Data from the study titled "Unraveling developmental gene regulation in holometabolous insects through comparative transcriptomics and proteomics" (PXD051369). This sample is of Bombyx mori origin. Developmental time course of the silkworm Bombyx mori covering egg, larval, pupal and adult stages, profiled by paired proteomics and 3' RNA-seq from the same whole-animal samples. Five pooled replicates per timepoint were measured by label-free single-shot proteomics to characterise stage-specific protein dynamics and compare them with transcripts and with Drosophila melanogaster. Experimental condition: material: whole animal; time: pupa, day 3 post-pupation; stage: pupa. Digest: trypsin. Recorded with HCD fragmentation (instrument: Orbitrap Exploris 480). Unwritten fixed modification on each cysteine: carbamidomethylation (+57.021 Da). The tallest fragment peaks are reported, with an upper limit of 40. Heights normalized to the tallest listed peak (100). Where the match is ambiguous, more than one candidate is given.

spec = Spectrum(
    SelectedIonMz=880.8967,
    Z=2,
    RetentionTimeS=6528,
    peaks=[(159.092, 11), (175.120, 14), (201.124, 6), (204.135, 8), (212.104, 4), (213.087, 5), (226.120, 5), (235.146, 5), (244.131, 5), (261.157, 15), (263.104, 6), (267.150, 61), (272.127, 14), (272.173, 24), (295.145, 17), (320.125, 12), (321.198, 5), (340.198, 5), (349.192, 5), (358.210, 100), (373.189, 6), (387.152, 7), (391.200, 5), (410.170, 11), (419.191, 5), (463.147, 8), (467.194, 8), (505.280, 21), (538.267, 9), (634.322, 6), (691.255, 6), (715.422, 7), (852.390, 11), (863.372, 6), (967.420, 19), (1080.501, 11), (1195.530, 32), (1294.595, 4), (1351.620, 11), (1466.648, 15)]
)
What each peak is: 159.092 [imm W], 204.135 [y2], 212.104 [internal PGG], 244.131 [y3-NH3], 261.157 [y3], 263.104 [internal FD], 267.150 [a2], 272.127 [internal DGV], 295.145 [b2], 320.125 [internal FDG], 340.198 [y4-H2O], 358.210 [y4], 387.152 [internal DGVD], 410.170 [b3], 419.191 [internal FDGV], 463.147 [internal DW(+31.99)E], 467.194 [b4], 505.280 [y5], 634.322 [y6], 852.390 [y7], 967.420 [y8], 1080.501 [y9], 1195.530 [y10], 1294.595 [y11], 1351.620 [y12], 1466.648 [y13]
Rank 1: FFDGVDIDW(+31.99)EFPGGK, probability 90%
Modifications: dioxidation on W9 | Elemental formula: C83H109N17O26 | Monoisotopic mass: 1759.7730 Da | Error: +3.3 ppm | Explained intensity: 80% | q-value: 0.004 | Precursor neutral mass: 1759.779 Da